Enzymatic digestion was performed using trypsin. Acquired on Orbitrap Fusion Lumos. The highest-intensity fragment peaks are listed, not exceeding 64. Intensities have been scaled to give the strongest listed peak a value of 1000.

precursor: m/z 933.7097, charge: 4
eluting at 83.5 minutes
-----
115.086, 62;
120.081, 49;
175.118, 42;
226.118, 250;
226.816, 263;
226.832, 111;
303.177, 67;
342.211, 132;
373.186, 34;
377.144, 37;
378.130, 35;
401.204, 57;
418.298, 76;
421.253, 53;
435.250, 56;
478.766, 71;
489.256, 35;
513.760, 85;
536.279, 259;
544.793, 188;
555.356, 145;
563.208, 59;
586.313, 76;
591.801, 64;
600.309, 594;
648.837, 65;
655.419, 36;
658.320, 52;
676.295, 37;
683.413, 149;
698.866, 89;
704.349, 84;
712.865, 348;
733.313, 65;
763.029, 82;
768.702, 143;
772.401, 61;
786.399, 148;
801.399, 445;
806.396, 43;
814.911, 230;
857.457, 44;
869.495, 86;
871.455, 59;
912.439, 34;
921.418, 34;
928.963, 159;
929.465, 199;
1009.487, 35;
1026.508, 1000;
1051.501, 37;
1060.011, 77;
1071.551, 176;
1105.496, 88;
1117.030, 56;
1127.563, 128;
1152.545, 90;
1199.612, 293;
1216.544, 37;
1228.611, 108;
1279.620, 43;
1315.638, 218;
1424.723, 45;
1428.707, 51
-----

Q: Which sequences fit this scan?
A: (tmtpro)-LHQWSDQPQFGLDFDNALSTTPQPNTWQR [confident, 99%]

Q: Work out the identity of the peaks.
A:
* 175.12 = y1
* 303.18 = y2
* 489.26 = y3
* 704.35 = y5
* 801.40 = y6
* 401.20 = y6++
* 929.47 = y7
* 1026.51 = y8
* 513.76 = y8++
* 1127.56 = y9
* 1228.61 = y10
* 1315.64 = y11
* 658.32 = y11++
* 1428.71 = y12
* 418.30 = b1
* 555.36 = b2
* 683.41 = b3
* 342.21 = b3++
* 869.50 = b4
* 435.25 = b4++
* 478.77 = b5++
* 1071.55 = b6
* 536.28 = b6++
* 1199.61 = b7
* 600.31 = b7++
* 648.84 = b8++
* 1424.72 = b9
* 712.87 = b9++
* 786.40 = b10++
* 814.91 = b11++
* 871.46 = b12++
* 928.96 = b13++
* 1060.01 = b15++
* 1117.03 = b16++
* 1152.55 = b17++
* 912.44 = y7-NH3
* 1009.49 = y8-NH3
* 591.80 = b7-NH3++
* 806.40 = b11-NH3++
* 1051.50 = b15-NH3++
* 655.42 = a3
* 226.12 = internal QP
* 373.19 = internal PQF
* 377.14 = internal FDN
* 378.13 = internal DFD
* 120.08 = imm F

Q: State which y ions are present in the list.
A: y1, y2, y3, y5, y6, y7, y8, y9, y10, y11 and y12.

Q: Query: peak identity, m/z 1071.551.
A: m/z 1071.551 corresponds to b6, i.e. the first 6 residues (LHQWSD), charge 1+.

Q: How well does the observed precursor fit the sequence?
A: Calculation gives m/z 933.7095, hence an error of +0.2 ppm.